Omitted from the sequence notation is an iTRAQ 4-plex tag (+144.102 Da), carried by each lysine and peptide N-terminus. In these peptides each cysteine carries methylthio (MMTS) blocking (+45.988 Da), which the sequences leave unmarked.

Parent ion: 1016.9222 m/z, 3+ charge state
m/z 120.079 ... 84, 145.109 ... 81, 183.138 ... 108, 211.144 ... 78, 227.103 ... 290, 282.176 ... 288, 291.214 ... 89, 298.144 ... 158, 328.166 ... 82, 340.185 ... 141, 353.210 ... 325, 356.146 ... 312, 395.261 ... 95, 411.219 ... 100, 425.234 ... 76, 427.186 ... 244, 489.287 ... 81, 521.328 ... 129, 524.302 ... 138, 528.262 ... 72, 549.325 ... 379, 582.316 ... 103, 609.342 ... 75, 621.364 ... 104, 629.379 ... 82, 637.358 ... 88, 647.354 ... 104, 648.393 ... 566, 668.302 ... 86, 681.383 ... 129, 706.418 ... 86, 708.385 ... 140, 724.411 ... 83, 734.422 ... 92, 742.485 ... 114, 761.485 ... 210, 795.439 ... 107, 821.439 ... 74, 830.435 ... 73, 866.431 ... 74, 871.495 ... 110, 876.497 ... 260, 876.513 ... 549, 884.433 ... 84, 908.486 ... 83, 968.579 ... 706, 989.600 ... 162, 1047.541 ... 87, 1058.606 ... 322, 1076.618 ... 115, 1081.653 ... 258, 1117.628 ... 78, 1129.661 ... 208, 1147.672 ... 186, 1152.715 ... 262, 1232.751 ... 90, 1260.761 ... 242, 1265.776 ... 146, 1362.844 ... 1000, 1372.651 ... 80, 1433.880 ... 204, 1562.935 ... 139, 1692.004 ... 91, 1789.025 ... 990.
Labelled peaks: {"y6": 742.485, "y8 +PE": 968.579, "y9 +L": 1081.653, "y10 +A": 1152.715, "y11 +L": 1265.776, "y12 +P": 1362.844, "y13 +A": 1433.880, "y14 +E": 1562.935, "y16 +PE": 1789.025, "b2 +HA": 353.210, "b4 +PV": 549.325, "b5 +V": 648.393, "b6 +L": 761.485, "b7 +D": 876.513, "b8 +L": 989.600, "b9 +S": 1076.618, "b10 +A": 1147.672, "b11 +I": 1260.761, "b9-H2O": 1058.606, "b10-H2O": 1129.661, "a11": 1232.751, "internal-IP": 211.144, "internal-PE": 227.103, "internal-EAP": 298.144, "internal-PEE": 356.146, "internal-PEEA": 427.186, "internal-PEILE": 582.316, "internal-PLALPE": 621.364, "internal-PEILEV": 681.383, "cleaved tag": 145.109}
Top candidate: HAPVVLDLSAIPEEAPLALPEILEVLR (firm, 99%)
Modifications: only the fixed ones
Calculated mass: 3047.7393 Da
Precursor mass error: +1.8 ppm
Matched intensity: 71%
Protein: Probable septum site-determining protein MinC (minC, A0A2W1KDF2)
Species: Acidithiobacillus ferrooxidans
Order taken from the database: H1-A2, P3-V4, P12-E13, P20-E21, I22-R27

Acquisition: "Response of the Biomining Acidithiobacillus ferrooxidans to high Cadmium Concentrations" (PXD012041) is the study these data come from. The analysed material came from Acidithiobacillus ferrooxidans ATCC 53993. Experimental condition: strain: ATCC 53993; material: cells; itraq mix: control (114), adapted to 100 mM CdSO4 (115), 60 min shock in 75 mM CdSO4 (116). Proteins were proteolysed with trypsin. Acquisition was done on TripleTOF 5600.